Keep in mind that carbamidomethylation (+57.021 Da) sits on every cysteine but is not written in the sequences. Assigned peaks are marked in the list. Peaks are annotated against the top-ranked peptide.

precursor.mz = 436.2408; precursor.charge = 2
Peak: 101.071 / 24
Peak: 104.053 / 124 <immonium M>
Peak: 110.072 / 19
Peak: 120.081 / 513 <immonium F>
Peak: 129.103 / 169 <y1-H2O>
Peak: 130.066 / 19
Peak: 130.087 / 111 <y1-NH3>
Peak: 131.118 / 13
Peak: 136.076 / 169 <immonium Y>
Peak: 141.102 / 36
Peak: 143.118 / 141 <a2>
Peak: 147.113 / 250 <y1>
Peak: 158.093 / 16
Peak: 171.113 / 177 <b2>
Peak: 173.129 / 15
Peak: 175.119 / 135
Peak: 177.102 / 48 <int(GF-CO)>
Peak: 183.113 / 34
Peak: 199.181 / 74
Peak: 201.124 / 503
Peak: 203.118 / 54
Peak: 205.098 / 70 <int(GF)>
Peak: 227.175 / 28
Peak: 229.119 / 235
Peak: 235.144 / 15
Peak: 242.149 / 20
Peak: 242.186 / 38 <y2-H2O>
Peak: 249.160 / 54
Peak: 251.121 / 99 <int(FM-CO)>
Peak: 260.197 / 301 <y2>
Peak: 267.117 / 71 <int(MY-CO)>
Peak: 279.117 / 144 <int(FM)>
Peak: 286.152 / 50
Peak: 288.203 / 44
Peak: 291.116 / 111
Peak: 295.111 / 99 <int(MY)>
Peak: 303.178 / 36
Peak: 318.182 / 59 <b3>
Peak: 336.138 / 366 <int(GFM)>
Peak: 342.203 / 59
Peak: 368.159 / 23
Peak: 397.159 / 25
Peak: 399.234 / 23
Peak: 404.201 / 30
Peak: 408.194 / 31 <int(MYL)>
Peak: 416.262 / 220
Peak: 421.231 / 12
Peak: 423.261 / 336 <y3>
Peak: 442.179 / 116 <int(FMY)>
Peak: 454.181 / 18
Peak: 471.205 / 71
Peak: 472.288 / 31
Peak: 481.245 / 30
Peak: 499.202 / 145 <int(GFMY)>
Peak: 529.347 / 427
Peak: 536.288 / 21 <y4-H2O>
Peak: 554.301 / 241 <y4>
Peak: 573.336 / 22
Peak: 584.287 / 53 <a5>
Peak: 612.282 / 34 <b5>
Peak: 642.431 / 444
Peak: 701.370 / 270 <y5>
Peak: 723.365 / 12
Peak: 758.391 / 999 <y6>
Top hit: LGFMYLK
Match probability: 99%
Formula: C43H66N8O9S; Calculated mass: 870.4673 Da; Precursor error: -0.3 ppm

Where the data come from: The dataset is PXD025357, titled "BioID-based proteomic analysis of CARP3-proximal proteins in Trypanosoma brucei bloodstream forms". Sample source (organism): Trypanosoma brucei. Experimental condition: material: cells; time: bloodstream form. The peptides come from proteins digested with trypsin. Note that the instrument was Q Exactive. Where isotope peaks gave a fragment's charge, it was converted to its singly charged m/z.